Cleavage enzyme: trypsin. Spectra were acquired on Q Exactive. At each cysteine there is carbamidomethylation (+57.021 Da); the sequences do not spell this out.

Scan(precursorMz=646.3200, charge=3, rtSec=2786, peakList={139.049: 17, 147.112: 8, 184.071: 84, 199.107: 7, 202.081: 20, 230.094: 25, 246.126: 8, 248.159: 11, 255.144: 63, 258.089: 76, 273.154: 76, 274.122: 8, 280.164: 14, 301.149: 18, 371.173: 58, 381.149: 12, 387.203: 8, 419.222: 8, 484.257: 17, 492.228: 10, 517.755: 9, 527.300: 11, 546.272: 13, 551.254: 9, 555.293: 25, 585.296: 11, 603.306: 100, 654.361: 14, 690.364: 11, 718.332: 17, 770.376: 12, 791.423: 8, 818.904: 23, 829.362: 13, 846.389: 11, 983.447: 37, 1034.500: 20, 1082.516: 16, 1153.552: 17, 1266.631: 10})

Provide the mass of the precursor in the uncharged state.
(m/z − 1.00728) × 3 = 1935.938 Da.

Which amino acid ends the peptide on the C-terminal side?
Lysine [K].

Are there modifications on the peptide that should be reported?
None.

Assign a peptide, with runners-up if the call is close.
GSGVPCLLAVHQDPSGNTK, probability 99%

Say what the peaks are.
y1 +K	147.112
y2 +T	248.159
y4 +GN	419.222
y6 +PS	603.306
y7 +D	718.332
y8 +Q	846.389
y9 +H	983.447
y9 2+	492.228
y10 +V	1082.516
y11 +A	1153.552
y12 +L	1266.631
y13 2+ +L	690.364
y14 2+ +C	770.376
y15 2+ +P	818.904
b3 +GSG	202.081
b4 +V	301.149
y6-H2O	585.296
y8-NH3	829.362
b3-H2O	184.071
a4	273.154
int(PC-CO)	230.094
int(CL-CO)	246.126
int(PC)	258.089
int(CL)	274.122
int(PCL)	371.173
int(HQD)	381.149
int(CLL)	387.203
int(PCLL)	484.257
int(PCLLA)	555.293
int(PCLLAV)	654.361

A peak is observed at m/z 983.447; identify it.
The identity of the m/z 983.447 peak is y9: the last 9 residues (HQDPSGNTK), charge 1+.

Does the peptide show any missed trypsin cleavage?
None were missed.

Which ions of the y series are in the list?
y1, y2, y4, y6, y7, y8, y9, y10, y11, y12, y13, y14 and y15.